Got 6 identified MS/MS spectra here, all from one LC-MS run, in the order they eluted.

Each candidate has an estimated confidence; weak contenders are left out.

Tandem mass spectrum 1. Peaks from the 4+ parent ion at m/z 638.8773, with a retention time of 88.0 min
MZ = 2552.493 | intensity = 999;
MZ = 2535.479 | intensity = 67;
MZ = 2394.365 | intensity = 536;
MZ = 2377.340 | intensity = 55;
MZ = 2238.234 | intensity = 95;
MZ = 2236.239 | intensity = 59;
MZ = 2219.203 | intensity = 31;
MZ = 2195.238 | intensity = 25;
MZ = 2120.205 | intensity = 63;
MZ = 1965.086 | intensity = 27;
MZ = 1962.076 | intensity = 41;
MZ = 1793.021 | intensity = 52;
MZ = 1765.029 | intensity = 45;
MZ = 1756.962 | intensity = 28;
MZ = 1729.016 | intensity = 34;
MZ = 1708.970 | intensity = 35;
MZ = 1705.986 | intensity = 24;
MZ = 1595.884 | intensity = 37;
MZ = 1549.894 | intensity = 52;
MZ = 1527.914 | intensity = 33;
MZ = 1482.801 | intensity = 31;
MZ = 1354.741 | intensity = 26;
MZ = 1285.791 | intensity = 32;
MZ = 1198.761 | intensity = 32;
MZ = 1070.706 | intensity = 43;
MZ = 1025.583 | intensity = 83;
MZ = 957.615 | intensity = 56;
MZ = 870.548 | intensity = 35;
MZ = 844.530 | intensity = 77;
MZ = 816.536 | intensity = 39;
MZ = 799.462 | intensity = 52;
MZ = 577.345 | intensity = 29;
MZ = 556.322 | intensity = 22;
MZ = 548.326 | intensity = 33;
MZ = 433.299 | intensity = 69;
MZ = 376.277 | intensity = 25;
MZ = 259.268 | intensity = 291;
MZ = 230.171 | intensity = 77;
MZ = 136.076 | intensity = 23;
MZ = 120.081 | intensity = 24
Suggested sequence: (+229.16)-K(+229.16)QELLQSLEVGSVLDGK(+229.16), carrying a sodium ion in place of a proton (+21.982 Da) at an undetermined site
Est. probability: 90%
Other contenders: none close
Fragment matches:
MZ = 2552.493 | intensity = 999 | label = precursor;
MZ = 2535.479 | intensity = 67 | label = ?;
MZ = 2394.365 | intensity = 536 | label = ?;
MZ = 2377.340 | intensity = 55 | label = ?;
MZ = 2238.234 | intensity = 95 | label = ?;
MZ = 2236.239 | intensity = 59 | label = ?;
MZ = 2219.203 | intensity = 31 | label = ?;
MZ = 2195.238 | intensity = 25 | label = ?;
MZ = 2120.205 | intensity = 63 | label = b15;
MZ = 1965.086 | intensity = 27 | label = ?;
MZ = 1962.076 | intensity = 41 | label = ?;
MZ = 1793.021 | intensity = 52 | label = b12;
MZ = 1765.029 | intensity = 45 | label = a12;
MZ = 1756.962 | intensity = 28 | label = ?;
MZ = 1729.016 | intensity = 34 | label = ?;
MZ = 1708.970 | intensity = 35 | label = y14;
MZ = 1705.986 | intensity = 24 | label = b11;
MZ = 1595.884 | intensity = 37 | label = y13;
MZ = 1549.894 | intensity = 52 | label = b9;
MZ = 1527.914 | intensity = 33 | label = ?;
MZ = 1482.801 | intensity = 31 | label = y12;
MZ = 1354.741 | intensity = 26 | label = y11;
MZ = 1285.791 | intensity = 32 | label = b7;
MZ = 1198.761 | intensity = 32 | label = b6;
MZ = 1070.706 | intensity = 43 | label = b5;
MZ = 1025.583 | intensity = 83 | label = ?;
MZ = 957.615 | intensity = 56 | label = b4;
MZ = 870.548 | intensity = 35 | label = ?;
MZ = 844.530 | intensity = 77 | label = b3;
MZ = 816.536 | intensity = 39 | label = a3;
MZ = 799.462 | intensity = 52 | label = ?;
MZ = 577.345 | intensity = 29 | label = ?;
MZ = 556.322 | intensity = 22 | label = ?;
MZ = 548.326 | intensity = 33 | label = y3;
MZ = 433.299 | intensity = 69 | label = y2;
MZ = 376.277 | intensity = 25 | label = y1;
MZ = 259.268 | intensity = 291 | label = ?;
MZ = 230.171 | intensity = 77 | label = whole tag;
MZ = 136.076 | intensity = 23 | label = ?;
MZ = 120.081 | intensity = 24 | label = ?

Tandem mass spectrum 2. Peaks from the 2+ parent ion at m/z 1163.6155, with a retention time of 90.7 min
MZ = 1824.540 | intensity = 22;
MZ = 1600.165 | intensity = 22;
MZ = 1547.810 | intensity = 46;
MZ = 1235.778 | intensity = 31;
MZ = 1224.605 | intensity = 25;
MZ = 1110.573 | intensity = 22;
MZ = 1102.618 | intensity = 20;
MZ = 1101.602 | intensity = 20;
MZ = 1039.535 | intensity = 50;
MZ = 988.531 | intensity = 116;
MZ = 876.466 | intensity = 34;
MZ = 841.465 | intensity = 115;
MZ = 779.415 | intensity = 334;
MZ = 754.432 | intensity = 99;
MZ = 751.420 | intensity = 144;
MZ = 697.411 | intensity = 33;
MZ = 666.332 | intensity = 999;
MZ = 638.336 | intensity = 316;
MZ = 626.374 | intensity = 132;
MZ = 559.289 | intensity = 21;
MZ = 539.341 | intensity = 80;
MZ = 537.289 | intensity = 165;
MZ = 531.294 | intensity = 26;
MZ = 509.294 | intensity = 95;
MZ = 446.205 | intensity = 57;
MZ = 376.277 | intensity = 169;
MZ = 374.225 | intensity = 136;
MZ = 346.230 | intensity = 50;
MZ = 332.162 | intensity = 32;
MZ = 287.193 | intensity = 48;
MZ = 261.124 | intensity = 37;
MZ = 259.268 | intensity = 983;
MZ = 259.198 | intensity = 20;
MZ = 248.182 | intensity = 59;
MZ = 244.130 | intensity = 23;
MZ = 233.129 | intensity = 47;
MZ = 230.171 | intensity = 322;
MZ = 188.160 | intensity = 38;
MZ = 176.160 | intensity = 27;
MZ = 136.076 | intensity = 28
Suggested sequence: (+229.16)-GSYEIPYANLFSGASYK(+229.16) selected as M+1
Est. probability: 98%
Other contenders: none close
Chemical formula: C103[13C]8H163N21[15N]2O31
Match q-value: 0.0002
Fragment matches:
MZ = 1824.540 | intensity = 22 | label = ?;
MZ = 1600.165 | intensity = 22 | label = ?;
MZ = 1547.810 | intensity = 46 | label = ?;
MZ = 1235.778 | intensity = 31 | label = ?;
MZ = 1224.605 | intensity = 25 | label = b9;
MZ = 1110.573 | intensity = 22 | label = b8;
MZ = 1102.618 | intensity = 20 | label = ?;
MZ = 1101.602 | intensity = 20 | label = ?;
MZ = 1039.535 | intensity = 50 | label = b7;
MZ = 988.531 | intensity = 116 | label = y7;
MZ = 876.466 | intensity = 34 | label = b6;
MZ = 841.465 | intensity = 115 | label = y6;
MZ = 779.415 | intensity = 334 | label = b5;
MZ = 754.432 | intensity = 99 | label = y5;
MZ = 751.420 | intensity = 144 | label = a5;
MZ = 697.411 | intensity = 33 | label = y4;
MZ = 666.332 | intensity = 999 | label = b4;
MZ = 638.336 | intensity = 316 | label = a4;
MZ = 626.374 | intensity = 132 | label = y3;
MZ = 559.289 | intensity = 21 | label = PYANL internal;
MZ = 539.341 | intensity = 80 | label = y2;
MZ = 537.289 | intensity = 165 | label = b3;
MZ = 531.294 | intensity = 26 | label = ?;
MZ = 509.294 | intensity = 95 | label = a3;
MZ = 446.205 | intensity = 57 | label = PYAN internal;
MZ = 376.277 | intensity = 169 | label = y1;
MZ = 374.225 | intensity = 136 | label = b2;
MZ = 346.230 | intensity = 50 | label = a2;
MZ = 332.162 | intensity = 32 | label = PYA internal;
MZ = 287.193 | intensity = 48 | label = b1;
MZ = 261.124 | intensity = 37 | label = PY internal;
MZ = 259.268 | intensity = 983 | label = ?;
MZ = 259.198 | intensity = 20 | label = a1;
MZ = 248.182 | intensity = 59 | label = ?;
MZ = 244.130 | intensity = 23 | label = ?;
MZ = 233.129 | intensity = 47 | label = PY-CO internal;
MZ = 230.171 | intensity = 322 | label = whole tag;
MZ = 188.160 | intensity = 38 | label = ?;
MZ = 176.160 | intensity = 27 | label = ?;
MZ = 136.076 | intensity = 28 | label = imm(Y)

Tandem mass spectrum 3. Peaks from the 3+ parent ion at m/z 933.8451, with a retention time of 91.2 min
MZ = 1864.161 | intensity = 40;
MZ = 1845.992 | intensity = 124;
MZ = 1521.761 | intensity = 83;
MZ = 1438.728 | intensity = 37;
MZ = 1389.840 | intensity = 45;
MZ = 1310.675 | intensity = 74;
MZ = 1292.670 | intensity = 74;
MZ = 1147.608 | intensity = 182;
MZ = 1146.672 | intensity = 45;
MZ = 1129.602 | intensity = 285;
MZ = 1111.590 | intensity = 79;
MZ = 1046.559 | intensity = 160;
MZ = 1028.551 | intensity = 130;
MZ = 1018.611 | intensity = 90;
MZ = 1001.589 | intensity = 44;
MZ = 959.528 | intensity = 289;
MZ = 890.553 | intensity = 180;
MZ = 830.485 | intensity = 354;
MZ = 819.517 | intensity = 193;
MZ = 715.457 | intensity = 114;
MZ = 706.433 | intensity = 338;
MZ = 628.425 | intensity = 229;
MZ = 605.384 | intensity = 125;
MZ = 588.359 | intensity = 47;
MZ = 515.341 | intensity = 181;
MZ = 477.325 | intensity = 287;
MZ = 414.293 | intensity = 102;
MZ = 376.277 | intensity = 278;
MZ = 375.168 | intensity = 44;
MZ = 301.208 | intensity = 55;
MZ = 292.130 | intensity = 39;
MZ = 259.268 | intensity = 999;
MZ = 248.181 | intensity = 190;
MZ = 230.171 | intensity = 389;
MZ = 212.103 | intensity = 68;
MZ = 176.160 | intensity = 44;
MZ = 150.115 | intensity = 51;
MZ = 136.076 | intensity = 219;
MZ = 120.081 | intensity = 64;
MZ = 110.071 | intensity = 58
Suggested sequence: (+229.16)-ALTISDESTYQTLQQALTQTK(+229.16) selected as M+1
Est. probability: 99%
Other contenders: none close
Chemical formula: C116[13C]8H206N28[15N]2O42
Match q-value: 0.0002
Fragment matches:
MZ = 1864.161 | intensity = 40 | label = ?;
MZ = 1845.992 | intensity = 124 | label = ?;
MZ = 1521.761 | intensity = 83 | label = b12-H2O;
MZ = 1438.728 | intensity = 37 | label = b11;
MZ = 1389.840 | intensity = 45 | label = ?;
MZ = 1310.675 | intensity = 74 | label = b10;
MZ = 1292.670 | intensity = 74 | label = b10-H2O;
MZ = 1147.608 | intensity = 182 | label = b9;
MZ = 1146.672 | intensity = 45 | label = y8;
MZ = 1129.602 | intensity = 285 | label = b9-H2O;
MZ = 1111.590 | intensity = 79 | label = ?;
MZ = 1046.559 | intensity = 160 | label = b8;
MZ = 1028.551 | intensity = 130 | label = b8-H2O;
MZ = 1018.611 | intensity = 90 | label = y7;
MZ = 1001.589 | intensity = 44 | label = y7-NH3;
MZ = 959.528 | intensity = 289 | label = b7;
MZ = 890.553 | intensity = 180 | label = y6;
MZ = 830.485 | intensity = 354 | label = b6;
MZ = 819.517 | intensity = 193 | label = y5;
MZ = 715.457 | intensity = 114 | label = b5;
MZ = 706.433 | intensity = 338 | label = y4;
MZ = 628.425 | intensity = 229 | label = b4;
MZ = 605.384 | intensity = 125 | label = y3;
MZ = 588.359 | intensity = 47 | label = y3-NH3;
MZ = 515.341 | intensity = 181 | label = b3;
MZ = 477.325 | intensity = 287 | label = y2;
MZ = 414.293 | intensity = 102 | label = b2;
MZ = 376.277 | intensity = 278 | label = y1;
MZ = 375.168 | intensity = 44 | label = ?;
MZ = 301.208 | intensity = 55 | label = b1;
MZ = 292.130 | intensity = 39 | label = YQ internal;
MZ = 259.268 | intensity = 999 | label = ?;
MZ = 248.181 | intensity = 190 | label = ?;
MZ = 230.171 | intensity = 389 | label = whole tag;
MZ = 212.103 | intensity = 68 | label = ?;
MZ = 176.160 | intensity = 44 | label = ?;
MZ = 150.115 | intensity = 51 | label = ?;
MZ = 136.076 | intensity = 219 | label = imm(Y);
MZ = 120.081 | intensity = 64 | label = ?;
MZ = 110.071 | intensity = 58 | label = ?

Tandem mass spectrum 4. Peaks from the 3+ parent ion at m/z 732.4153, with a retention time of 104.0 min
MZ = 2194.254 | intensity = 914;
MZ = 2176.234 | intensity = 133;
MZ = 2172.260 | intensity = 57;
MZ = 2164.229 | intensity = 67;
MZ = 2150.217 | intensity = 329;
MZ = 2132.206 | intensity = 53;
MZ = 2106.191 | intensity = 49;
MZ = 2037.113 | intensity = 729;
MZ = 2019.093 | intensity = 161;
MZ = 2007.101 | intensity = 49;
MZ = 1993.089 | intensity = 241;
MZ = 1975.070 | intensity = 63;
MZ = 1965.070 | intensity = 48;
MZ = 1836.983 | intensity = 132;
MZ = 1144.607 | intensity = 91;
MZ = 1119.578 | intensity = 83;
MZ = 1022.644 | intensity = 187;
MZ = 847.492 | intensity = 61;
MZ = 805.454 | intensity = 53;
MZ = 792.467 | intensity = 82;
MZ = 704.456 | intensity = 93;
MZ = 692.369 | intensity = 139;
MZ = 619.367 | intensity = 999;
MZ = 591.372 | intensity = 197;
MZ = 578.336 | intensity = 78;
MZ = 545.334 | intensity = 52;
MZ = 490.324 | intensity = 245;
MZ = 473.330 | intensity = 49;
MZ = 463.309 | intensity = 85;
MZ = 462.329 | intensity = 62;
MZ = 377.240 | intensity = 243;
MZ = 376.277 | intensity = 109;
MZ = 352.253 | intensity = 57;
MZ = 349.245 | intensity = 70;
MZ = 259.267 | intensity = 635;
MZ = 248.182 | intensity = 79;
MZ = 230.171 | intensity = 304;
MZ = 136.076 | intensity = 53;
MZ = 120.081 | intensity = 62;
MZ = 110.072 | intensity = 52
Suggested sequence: (+229.16)-MLAM(+15.99)LENAGLITLDSK(+229.16) selected as M+1
Est. probability: 85%
Other contenders: something unlisted 15%
Chemical formula: C90[13C]8H170N20[15N]2O29S2
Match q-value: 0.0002
Fragment matches:
MZ = 2194.254 | intensity = 914 | label = ?;
MZ = 2176.234 | intensity = 133 | label = ?;
MZ = 2172.260 | intensity = 57 | label = ?;
MZ = 2164.229 | intensity = 67 | label = ?;
MZ = 2150.217 | intensity = 329 | label = ?;
MZ = 2132.206 | intensity = 53 | label = ?;
MZ = 2106.191 | intensity = 49 | label = ?;
MZ = 2037.113 | intensity = 729 | label = ?;
MZ = 2019.093 | intensity = 161 | label = ?;
MZ = 2007.101 | intensity = 49 | label = ?;
MZ = 1993.089 | intensity = 241 | label = ?;
MZ = 1975.070 | intensity = 63 | label = ?;
MZ = 1965.070 | intensity = 48 | label = ?;
MZ = 1836.983 | intensity = 132 | label = ?;
MZ = 1144.607 | intensity = 91 | label = ?;
MZ = 1119.578 | intensity = 83 | label = b8;
MZ = 1022.644 | intensity = 187 | label = ?;
MZ = 847.492 | intensity = 61 | label = ?;
MZ = 805.454 | intensity = 53 | label = b5;
MZ = 792.467 | intensity = 82 | label = y5;
MZ = 704.456 | intensity = 93 | label = ?;
MZ = 692.369 | intensity = 139 | label = b4;
MZ = 619.367 | intensity = 999 | label = ?;
MZ = 591.372 | intensity = 197 | label = ?;
MZ = 578.336 | intensity = 78 | label = y3;
MZ = 545.334 | intensity = 52 | label = b3;
MZ = 490.324 | intensity = 245 | label = ?;
MZ = 473.330 | intensity = 49 | label = ?;
MZ = 463.309 | intensity = 85 | label = y2;
MZ = 462.329 | intensity = 62 | label = ?;
MZ = 377.240 | intensity = 243 | label = ?;
MZ = 376.277 | intensity = 109 | label = y1;
MZ = 352.253 | intensity = 57 | label = ?;
MZ = 349.245 | intensity = 70 | label = ?;
MZ = 259.267 | intensity = 635 | label = ?;
MZ = 248.182 | intensity = 79 | label = ?;
MZ = 230.171 | intensity = 304 | label = whole tag;
MZ = 136.076 | intensity = 53 | label = ?;
MZ = 120.081 | intensity = 62 | label = ?;
MZ = 110.072 | intensity = 52 | label = ?

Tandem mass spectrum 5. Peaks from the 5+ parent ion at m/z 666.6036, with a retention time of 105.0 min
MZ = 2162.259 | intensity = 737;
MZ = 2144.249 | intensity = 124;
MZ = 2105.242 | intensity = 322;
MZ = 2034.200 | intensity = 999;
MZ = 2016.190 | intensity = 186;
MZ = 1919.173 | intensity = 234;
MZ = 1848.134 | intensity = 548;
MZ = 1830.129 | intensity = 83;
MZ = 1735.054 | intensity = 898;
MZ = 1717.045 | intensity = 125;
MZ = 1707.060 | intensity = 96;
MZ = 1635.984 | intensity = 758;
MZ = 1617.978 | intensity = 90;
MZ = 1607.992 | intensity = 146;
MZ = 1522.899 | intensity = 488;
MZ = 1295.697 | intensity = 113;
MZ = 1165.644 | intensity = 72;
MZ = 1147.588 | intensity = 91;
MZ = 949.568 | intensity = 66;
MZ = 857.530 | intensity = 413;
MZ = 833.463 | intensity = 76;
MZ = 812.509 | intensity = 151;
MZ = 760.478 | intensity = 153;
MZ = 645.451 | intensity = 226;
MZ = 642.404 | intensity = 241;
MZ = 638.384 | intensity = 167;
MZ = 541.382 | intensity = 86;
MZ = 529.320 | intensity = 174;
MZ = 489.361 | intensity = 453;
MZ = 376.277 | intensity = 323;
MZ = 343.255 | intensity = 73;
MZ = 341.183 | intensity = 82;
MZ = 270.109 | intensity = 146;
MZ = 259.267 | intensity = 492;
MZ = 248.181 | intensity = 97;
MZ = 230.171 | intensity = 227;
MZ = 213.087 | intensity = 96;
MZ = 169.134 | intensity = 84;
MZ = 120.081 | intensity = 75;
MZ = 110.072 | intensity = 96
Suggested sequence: (+229.16)-ILADLGHTDK(+229.16)IVIADAGLPVPDGVLK(+229.16) selected as M+1
Est. probability: 99%
Other contenders: none close
Chemical formula: C144[13C]12H262N33[15N]3O42
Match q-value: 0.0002
Fragment matches:
MZ = 2162.259 | intensity = 737 | label = b17;
MZ = 2144.249 | intensity = 124 | label = b17-H2O;
MZ = 2105.242 | intensity = 322 | label = b16;
MZ = 2034.200 | intensity = 999 | label = b15;
MZ = 2016.190 | intensity = 186 | label = b15-H2O;
MZ = 1919.173 | intensity = 234 | label = b14;
MZ = 1848.134 | intensity = 548 | label = b13;
MZ = 1830.129 | intensity = 83 | label = b13-H2O;
MZ = 1735.054 | intensity = 898 | label = b12;
MZ = 1717.045 | intensity = 125 | label = b12-H2O;
MZ = 1707.060 | intensity = 96 | label = a12;
MZ = 1635.984 | intensity = 758 | label = b11;
MZ = 1617.978 | intensity = 90 | label = b11-H2O;
MZ = 1607.992 | intensity = 146 | label = a11;
MZ = 1522.899 | intensity = 488 | label = b10;
MZ = 1295.697 | intensity = 113 | label = ?;
MZ = 1165.644 | intensity = 72 | label = b9;
MZ = 1147.588 | intensity = 91 | label = ?;
MZ = 949.568 | intensity = 66 | label = b7;
MZ = 857.530 | intensity = 413 | label = y6;
MZ = 833.463 | intensity = 76 | label = ?;
MZ = 812.509 | intensity = 151 | label = b6;
MZ = 760.478 | intensity = 153 | label = y5;
MZ = 645.451 | intensity = 226 | label = y4;
MZ = 642.404 | intensity = 241 | label = b4;
MZ = 638.384 | intensity = 167 | label = ?;
MZ = 541.382 | intensity = 86 | label = ?;
MZ = 529.320 | intensity = 174 | label = ?;
MZ = 489.361 | intensity = 453 | label = y2;
MZ = 376.277 | intensity = 323 | label = y1;
MZ = 343.255 | intensity = 73 | label = b1;
MZ = 341.183 | intensity = 82 | label = ?;
MZ = 270.109 | intensity = 146 | label = PDG internal;
MZ = 259.267 | intensity = 492 | label = ?;
MZ = 248.181 | intensity = 97 | label = ?;
MZ = 230.171 | intensity = 227 | label = whole tag;
MZ = 213.087 | intensity = 96 | label = PD internal;
MZ = 169.134 | intensity = 84 | label = ?;
MZ = 120.081 | intensity = 75 | label = ?;
MZ = 110.072 | intensity = 96 | label = imm(H)

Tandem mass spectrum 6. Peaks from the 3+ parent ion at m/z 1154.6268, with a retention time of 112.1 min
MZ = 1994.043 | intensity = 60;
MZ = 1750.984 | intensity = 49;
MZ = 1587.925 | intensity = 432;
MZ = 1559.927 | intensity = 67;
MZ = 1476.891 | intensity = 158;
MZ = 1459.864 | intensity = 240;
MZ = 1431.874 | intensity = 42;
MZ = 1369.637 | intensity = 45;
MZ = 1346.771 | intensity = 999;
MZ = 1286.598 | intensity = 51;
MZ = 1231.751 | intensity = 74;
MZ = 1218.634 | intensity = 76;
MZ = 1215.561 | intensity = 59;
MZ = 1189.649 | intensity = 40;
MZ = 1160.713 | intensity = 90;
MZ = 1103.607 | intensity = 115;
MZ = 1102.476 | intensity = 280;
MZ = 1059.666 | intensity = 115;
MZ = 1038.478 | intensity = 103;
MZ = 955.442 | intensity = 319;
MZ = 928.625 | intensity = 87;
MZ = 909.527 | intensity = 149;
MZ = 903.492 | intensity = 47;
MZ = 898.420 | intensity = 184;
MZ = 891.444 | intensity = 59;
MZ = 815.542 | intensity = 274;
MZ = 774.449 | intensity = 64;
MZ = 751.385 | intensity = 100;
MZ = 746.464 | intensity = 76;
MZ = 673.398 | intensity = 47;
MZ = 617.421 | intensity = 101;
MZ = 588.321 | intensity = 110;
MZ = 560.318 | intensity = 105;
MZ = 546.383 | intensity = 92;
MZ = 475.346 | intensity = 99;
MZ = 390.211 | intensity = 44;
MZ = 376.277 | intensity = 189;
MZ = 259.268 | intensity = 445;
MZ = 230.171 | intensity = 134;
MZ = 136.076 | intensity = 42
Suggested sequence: (+229.16)-IK(+229.16)DLMTADLQYC(+57.02)TVLDNVYEAAVK(+229.16) selected as M+1
Est. probability: 90%
Other contenders: (+229.16)-IK(+229.16)DLMTADLQYC(+57.02)TVLDN(+0.98)VYEAAVK(+229.16) 5%
Chemical formula: C146[13C]12H257N32[15N]3O46S2
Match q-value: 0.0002
Fragment matches (first sequence):
MZ = 1994.043 | intensity = 60 | label = b13-H2O;
MZ = 1750.984 | intensity = 49 | label = b11;
MZ = 1587.925 | intensity = 432 | label = b10;
MZ = 1559.927 | intensity = 67 | label = a10;
MZ = 1476.891 | intensity = 158 | label = ?;
MZ = 1459.864 | intensity = 240 | label = b9;
MZ = 1431.874 | intensity = 42 | label = a9;
MZ = 1369.637 | intensity = 45 | label = ?;
MZ = 1346.771 | intensity = 999 | label = b8;
MZ = 1286.598 | intensity = 51 | label = ?;
MZ = 1231.751 | intensity = 74 | label = b7;
MZ = 1218.634 | intensity = 76 | label = b17-NH3²⁺;
MZ = 1215.561 | intensity = 59 | label = ?;
MZ = 1189.649 | intensity = 40 | label = ?;
MZ = 1160.713 | intensity = 90 | label = b6;
MZ = 1103.607 | intensity = 115 | label = b15-H2O²⁺;
MZ = 1102.476 | intensity = 280 | label = ?;
MZ = 1059.666 | intensity = 115 | label = b5;
MZ = 1038.478 | intensity = 103 | label = ?;
MZ = 955.442 | intensity = 319 | label = ?;
MZ = 928.625 | intensity = 87 | label = b4;
MZ = 909.527 | intensity = 149 | label = y6;
MZ = 903.492 | intensity = 47 | label = ?;
MZ = 898.420 | intensity = 184 | label = ?;
MZ = 891.444 | intensity = 59 | label = ?;
MZ = 815.542 | intensity = 274 | label = b3;
MZ = 774.449 | intensity = 64 | label = ?;
MZ = 751.385 | intensity = 100 | label = ?;
MZ = 746.464 | intensity = 76 | label = y5;
MZ = 673.398 | intensity = 47 | label = ?;
MZ = 617.421 | intensity = 101 | label = y4;
MZ = 588.321 | intensity = 110 | label = ?;
MZ = 560.318 | intensity = 105 | label = ?;
MZ = 546.383 | intensity = 92 | label = y3;
MZ = 475.346 | intensity = 99 | label = y2;
MZ = 390.211 | intensity = 44 | label = ?;
MZ = 376.277 | intensity = 189 | label = y1;
MZ = 259.268 | intensity = 445 | label = ?;
MZ = 230.171 | intensity = 134 | label = whole tag;
MZ = 136.076 | intensity = 42 | label = imm(Y)

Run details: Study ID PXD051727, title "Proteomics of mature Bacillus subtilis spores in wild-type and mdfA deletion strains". The biological source of the sample is Bacillus subtilis PY79. Sample conditions: strain: PY79; material: mature spores; extract: high pH reversed-phase peptide fraction; fraction: 6. Digestion of the proteins employed trypsin. Run on Orbitrap Fusion.